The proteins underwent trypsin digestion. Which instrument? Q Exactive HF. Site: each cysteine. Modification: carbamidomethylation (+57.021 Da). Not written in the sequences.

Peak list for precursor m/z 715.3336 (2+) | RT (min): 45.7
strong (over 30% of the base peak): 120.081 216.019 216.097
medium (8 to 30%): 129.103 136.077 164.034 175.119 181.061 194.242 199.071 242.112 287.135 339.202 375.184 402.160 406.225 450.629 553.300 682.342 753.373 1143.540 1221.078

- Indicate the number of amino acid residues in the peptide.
  The peptide is 13 residues long.

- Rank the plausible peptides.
  * SQADFQAEFSTAK - 99%

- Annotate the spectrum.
    120.08 F immonium
  129.10 y1-H2O+
  199.07 b2-NH3+
  216.10 b2+
  287.14 b3+
  402.16 b4+
  406.23 y4+
  553.30 y5+
  682.34 y6+
  753.37 y7+
  1143.54 y10+

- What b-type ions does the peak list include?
  b2, b3 and b4.